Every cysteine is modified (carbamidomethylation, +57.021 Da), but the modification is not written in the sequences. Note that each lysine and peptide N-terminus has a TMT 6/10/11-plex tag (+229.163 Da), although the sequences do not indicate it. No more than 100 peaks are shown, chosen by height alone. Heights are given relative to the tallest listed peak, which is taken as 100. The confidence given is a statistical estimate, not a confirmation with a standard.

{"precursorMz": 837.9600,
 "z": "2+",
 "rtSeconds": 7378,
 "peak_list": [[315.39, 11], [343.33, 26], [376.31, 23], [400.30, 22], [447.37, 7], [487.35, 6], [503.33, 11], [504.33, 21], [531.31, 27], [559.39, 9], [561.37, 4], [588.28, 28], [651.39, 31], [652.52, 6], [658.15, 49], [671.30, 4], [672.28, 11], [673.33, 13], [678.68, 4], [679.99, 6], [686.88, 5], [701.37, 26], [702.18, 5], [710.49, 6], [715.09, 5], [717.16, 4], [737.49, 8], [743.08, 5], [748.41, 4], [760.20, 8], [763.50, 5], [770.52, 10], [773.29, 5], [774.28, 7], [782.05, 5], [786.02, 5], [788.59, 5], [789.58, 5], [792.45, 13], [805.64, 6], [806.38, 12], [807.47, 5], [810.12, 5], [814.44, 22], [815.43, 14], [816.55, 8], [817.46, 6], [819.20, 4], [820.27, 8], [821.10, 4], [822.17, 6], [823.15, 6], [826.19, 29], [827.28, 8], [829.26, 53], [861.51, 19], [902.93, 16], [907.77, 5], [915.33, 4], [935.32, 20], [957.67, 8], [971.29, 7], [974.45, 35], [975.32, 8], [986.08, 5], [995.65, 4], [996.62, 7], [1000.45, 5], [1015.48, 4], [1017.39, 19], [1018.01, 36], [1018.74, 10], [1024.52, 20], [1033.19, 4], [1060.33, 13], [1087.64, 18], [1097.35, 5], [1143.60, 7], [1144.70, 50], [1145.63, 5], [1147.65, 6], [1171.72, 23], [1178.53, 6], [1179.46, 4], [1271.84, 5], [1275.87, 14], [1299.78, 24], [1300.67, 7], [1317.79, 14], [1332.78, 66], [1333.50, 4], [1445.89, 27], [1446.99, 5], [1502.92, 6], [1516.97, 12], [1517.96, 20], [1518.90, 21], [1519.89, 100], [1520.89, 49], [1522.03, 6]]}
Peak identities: 315.39 is a1; 343.33 is b1; 376.31 is y1; 400.30 is b2; 487.35 is y2-NH3; 503.33 is a3; 504.33 is y2; 531.31 is b3; 588.28 is b4; 651.39 is y3; 652.52 is y3 13C; 701.37 is b5; 702.18 is b5 13C; 814.44 is y4; 815.43 is y4 13C; 829.26 is parent-H2O^2; 861.51 is b6; 974.45 is y5; 975.32 is y5 13C; 1024.52 is b7; 1087.64 is y6; 1143.60 is a8; 1144.70 is y7; 1145.63 is y7 13C; 1171.72 is b8; 1299.78 is b9; 1300.67 is b9 13C; 1332.78 is y9
Possible sequences:
#1 LGMGLCYFQK (prob. 99%)
Monoisotopic mass: 1673.9039 Da
Precursor error: +0.9 ppm
Share of listed intensity explained: 44%
Bonds covered: 9 of 9
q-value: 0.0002
Protein match: MFS-type transporter (PAPYR_2293, A0ABQ8UQ13)
Taxon: Paratrimastix pyriformis
Measured neutral mass: 1673.905 Da
Order not shown by the fragments: none

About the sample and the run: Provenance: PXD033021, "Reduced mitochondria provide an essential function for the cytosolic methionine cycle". The specimen is from Paratrimastix pyriformis. The sample: material: cells; tmt channels: differential centrifugation subcellular fractions (LOPIT). Digestion enzyme: trypsin. Instrument: Orbitrap Fusion (fragmentation by CID). Fragments were measured at unit resolution, so match them within 0.5 m/z.